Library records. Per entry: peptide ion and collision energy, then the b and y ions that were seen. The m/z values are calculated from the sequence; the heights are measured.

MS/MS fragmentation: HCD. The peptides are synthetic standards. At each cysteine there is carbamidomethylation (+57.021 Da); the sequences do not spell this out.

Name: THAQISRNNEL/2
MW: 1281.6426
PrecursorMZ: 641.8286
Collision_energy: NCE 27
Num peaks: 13
239.114 888 b2
310.151 289 b3
438.210 178 b4
511.760 89 b9^2
551.294 111 b5
576.281 644 b10^2
591.305 355 y10^2
645.331 67 y5
732.363 266 y6
794.427 44 b7
845.448 222 y7
973.506 333 y8
1044.543 999 y9

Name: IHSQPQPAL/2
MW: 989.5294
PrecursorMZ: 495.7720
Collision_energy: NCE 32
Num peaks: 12
132.102 120 y1
203.139 70 y2
251.150 290 b2
282.150 170 b5^2
300.192 889 y3
338.182 120 b3
346.180 440 b6^2
394.706 190 b7^2
466.241 739 b4
563.294 110 b5
691.352 999 b6
859.442 90 b8

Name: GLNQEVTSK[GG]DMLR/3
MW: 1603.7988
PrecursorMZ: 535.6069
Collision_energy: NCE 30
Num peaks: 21
171.113 410 b2
175.119 250 y1
285.156 50 b3
288.203 180 y2
388.708 160 y5^2
413.214 60 b4
419.243 380 y3
432.224 310 y6^2
482.748 480 y7^2
532.282 180 y8^2
534.270 779 y4
536.275 110 b9^2
596.803 90 y9^2
641.325 40 b6
660.832 160 y10^2
717.854 360 y11^2
776.408 240 y5
863.440 579 y6
964.488 999 y7
1063.556 380 y8
1192.599 320 y9

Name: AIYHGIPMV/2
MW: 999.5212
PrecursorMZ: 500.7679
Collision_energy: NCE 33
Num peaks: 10
118.086 340 y1
185.128 30 b2
249.127 160 y2
346.180 290 y3
376.708 80 b7^2
485.251 100 b4
542.272 689 b5
655.356 999 b6
752.409 70 b7
883.449 110 b8

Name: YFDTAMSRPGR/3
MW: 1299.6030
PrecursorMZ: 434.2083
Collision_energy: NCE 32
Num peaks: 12
175.119 50 y1
286.667 20 y5^2
311.139 20 b2
329.193 130 y3
352.187 50 y6^2
387.706 90 y7^2
438.229 749 y8^2
495.743 999 y9^2
569.277 619 y10^2
572.326 20 y5
703.367 20 y6
774.404 10 y7

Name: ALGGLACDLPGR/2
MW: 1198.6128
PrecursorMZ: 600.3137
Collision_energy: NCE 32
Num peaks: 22
175.119 70 y1
185.128 290 b2
232.140 50 y2
242.150 80 b3
299.171 340 b4
329.193 519 y3
359.171 60 y6^2
394.690 50 y7^2
412.255 60 b5
442.277 480 y4
451.232 10 y8^2
483.293 30 b6
508.253 10 y10^2
557.304 250 y5
564.795 30 y11^2
717.335 659 y6
758.350 20 b8
788.372 999 y7
901.456 150 y8
958.477 160 y9
1015.499 959 y10
1128.583 10 y11

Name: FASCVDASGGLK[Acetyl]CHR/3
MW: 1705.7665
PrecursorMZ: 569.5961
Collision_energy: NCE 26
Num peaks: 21
175.119 70 y1
219.113 200 b2
306.145 20 b3
312.178 20 y2
406.713 20 y6^2
435.224 50 y7^2
472.209 20 y3
478.740 30 y8^2
514.259 80 y9^2
571.772 270 y10^2
621.306 280 y11^2
642.314 60 y4
701.322 210 y12^2
744.838 999 y13^2
780.356 300 y14^2
812.420 20 y6
869.441 70 y7
956.473 70 y8
1027.510 50 y9
1142.537 80 y10
1241.606 20 y11

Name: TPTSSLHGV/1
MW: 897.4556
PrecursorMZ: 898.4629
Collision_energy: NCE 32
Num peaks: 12
199.108 60 b2
312.167 999 y3
387.187 30 b4
425.251 110 y4
474.219 140 b5
512.283 90 y5
587.304 150 b6
599.315 130 y6
700.362 110 y7
724.362 230 b7
781.384 170 b8
797.415 70 y8

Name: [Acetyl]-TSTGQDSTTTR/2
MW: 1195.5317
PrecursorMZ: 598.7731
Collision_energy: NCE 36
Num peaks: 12
175.119 170 y1
276.167 140 y2
332.145 20 b3
377.214 170 y3
404.693 20 y7^2
478.262 200 y4
565.294 689 y5
680.321 829 y6
808.380 350 y7
865.401 999 y8
966.449 230 y9
1053.481 90 y10

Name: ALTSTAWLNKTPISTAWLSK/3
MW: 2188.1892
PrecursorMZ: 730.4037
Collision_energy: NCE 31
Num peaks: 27
147.113 130 y1
185.128 619 b2
234.145 460 y2
286.176 190 b3
347.229 160 y3
501.785 290 y9^2
533.308 190 y4
543.801 40 b10^2
545.293 40 b6
604.345 130 y5
673.377 50 y12^2
705.393 60 y6
729.919 30 y13^2
731.372 190 b7
792.425 539 y7
793.433 190 b15^2
822.959 200 y14^2
858.478 180 y15^2
905.509 160 y8
909.001 140 y16^2
952.517 260 y17^2
1002.562 999 y9
1003.041 599 y18^2
1103.609 260 y10
1187.642 100 b11
1345.747 60 y12
1458.832 40 y13

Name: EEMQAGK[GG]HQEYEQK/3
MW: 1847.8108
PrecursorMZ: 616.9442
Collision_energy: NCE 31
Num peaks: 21
147.113 90 y1
259.092 240 b2
275.171 130 y2
390.133 30 b3
404.214 40 y3
481.222 150 y7^2
567.277 100 y4
577.256 10 b9^2
602.291 140 y8^2
630.802 549 y9^2
666.321 999 y10^2
696.320 70 y5
723.309 20 b11^2
730.350 220 y11^2
795.870 559 y12^2
824.378 90 y6
851.860 30 b13^2
860.391 60 y13^2
961.437 110 y7
1260.597 20 y9
1331.634 20 y10

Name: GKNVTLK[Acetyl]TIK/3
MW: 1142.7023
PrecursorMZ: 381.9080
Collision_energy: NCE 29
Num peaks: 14
147.113 509 y1
186.124 500 b2
250.645 170 b5^2
260.197 240 y2
266.179 60 y4^2
300.167 180 b3
322.721 40 y5^2
361.245 460 y3
399.235 260 b4
500.283 140 b5
531.350 999 y4
613.367 60 b6
644.434 569 y5
745.482 100 y6

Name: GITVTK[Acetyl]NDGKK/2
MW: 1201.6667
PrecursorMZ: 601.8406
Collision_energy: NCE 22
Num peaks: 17
147.113 90 y1
171.113 110 b2
272.160 190 b3
332.229 80 y3
371.229 50 b4
416.730 50 y7^2
466.264 130 y8^2
472.277 20 b5
516.788 999 y9^2
561.299 90 y5
573.330 50 y10^2
642.382 20 b6
731.405 140 y6
832.452 420 y7
871.452 20 b8
931.521 180 y8
1032.568 200 y9

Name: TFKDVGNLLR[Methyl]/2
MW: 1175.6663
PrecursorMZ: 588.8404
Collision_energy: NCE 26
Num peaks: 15
189.135 50 y1
249.123 80 b2
302.219 40 y2
377.218 30 b3
415.303 10 y3
464.782 999 y8^2
492.245 140 b4
529.346 40 y4
538.317 180 y9^2
586.367 370 y5
591.314 150 b5
685.436 220 y6
800.462 589 y7
928.557 260 y8
988.546 10 b9